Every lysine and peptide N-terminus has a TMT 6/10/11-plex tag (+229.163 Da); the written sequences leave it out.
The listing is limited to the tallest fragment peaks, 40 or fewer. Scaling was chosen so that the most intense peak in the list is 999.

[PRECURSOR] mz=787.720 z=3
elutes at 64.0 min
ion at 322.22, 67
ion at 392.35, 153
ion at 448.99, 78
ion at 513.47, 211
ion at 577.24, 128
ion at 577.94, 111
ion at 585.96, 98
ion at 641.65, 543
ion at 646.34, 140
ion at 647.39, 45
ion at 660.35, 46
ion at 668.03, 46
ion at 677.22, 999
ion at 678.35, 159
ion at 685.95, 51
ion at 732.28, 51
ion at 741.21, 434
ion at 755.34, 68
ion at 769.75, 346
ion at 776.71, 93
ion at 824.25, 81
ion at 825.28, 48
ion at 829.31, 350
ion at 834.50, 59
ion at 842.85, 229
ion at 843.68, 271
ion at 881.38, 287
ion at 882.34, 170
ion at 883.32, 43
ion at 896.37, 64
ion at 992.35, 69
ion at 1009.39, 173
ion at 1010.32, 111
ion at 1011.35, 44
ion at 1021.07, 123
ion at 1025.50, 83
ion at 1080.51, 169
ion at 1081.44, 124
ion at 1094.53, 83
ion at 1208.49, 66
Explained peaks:
y2+ +FR: 322.22
y5+ +PEE: 677.22
y6+ +F: 824.25
y7+ +G: 881.38
y8+ +Q: 1009.39
y9+ +A: 1080.51
y10+ +Q: 1208.49
b4+: 646.34
b5++ +H: 392.35
b6+ +L: 896.37
b6++: 448.99
b7+ +E: 1025.50
b7++: 513.47
b8++ +Q: 577.24
b9++ +Q: 641.65
b11++ +AQ: 741.21
b12++ +G: 769.75
b13++ +F: 842.85
y8-NH3+: 992.35
b10-H2O++: 668.03
a5+: 755.34
b4+ iso1: 647.39
y5+ iso1: 678.35
y6+ iso1: 825.28
y7+ iso1: 882.34
y8+ iso1: 1010.32
y9+ iso1: 1081.44
Possible sequences:
- GVMEHLEQQAQGFPEEFR	0.99
PTMs: only the fixed ones
Formula: C101[13C]4H158N27[15N]O32S
Theoretical neutral mass: 2360.1422 Da
Explained intensity: 78%
Bonds covered: 11 of 17
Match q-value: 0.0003
Protein: Spectrin beta chain, erythrocytic (SPTB, P11277)
Neutral mass: 2360.138 Da
Order not shown by the fragments: G1-E4, P14-E16, F17-R18

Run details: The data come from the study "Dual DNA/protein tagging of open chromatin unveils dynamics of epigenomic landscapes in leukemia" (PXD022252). organism=Homo sapiens. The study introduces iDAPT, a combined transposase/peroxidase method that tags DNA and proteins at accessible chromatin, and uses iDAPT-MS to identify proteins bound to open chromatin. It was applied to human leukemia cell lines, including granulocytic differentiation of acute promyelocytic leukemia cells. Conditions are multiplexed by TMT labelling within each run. The sample: material: nuclear lysate; extract: streptavidin enrichment of biotin-tagged chromatin proteins. Proteins were proteolysed with trypsin. Data were collected with CID fragmentation on LTQ Orbitrap. Fragments were measured at unit resolution, so match them within 0.5 m/z.